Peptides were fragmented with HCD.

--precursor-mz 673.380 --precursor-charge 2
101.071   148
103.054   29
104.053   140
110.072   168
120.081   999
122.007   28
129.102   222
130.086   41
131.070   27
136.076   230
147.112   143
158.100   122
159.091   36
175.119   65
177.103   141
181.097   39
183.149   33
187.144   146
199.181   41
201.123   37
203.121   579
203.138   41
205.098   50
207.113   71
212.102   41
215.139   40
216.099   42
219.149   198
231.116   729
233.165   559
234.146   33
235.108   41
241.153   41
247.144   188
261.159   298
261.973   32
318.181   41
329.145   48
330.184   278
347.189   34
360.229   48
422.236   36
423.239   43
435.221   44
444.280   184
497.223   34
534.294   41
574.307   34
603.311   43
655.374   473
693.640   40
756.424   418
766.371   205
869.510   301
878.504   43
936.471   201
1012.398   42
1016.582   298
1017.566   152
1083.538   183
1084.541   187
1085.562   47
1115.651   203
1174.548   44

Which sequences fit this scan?
  MVVFITPNPLSK [very high]

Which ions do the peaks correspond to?
104.053: immonium M | 120.081: immonium F | 129.102: y1-H2O | 130.086: y1-NH3 | 147.112: y1 | 187.144: internal IT-CO | 201.123: internal LS | 203.121: a2 | 212.102: internal PN | 215.139: internal IT | 219.149: internal VF-CO | 231.116: b2 | 233.165: internal FI-CO | 234.146: y2 | 247.144: internal VF | 261.159: internal FI | 330.184: b3 | 360.229: internal VFI | 444.280: y4 | 655.374: y6 | 756.424: y7 | 869.510: y8 | 1016.582: y9 | 1115.651: y10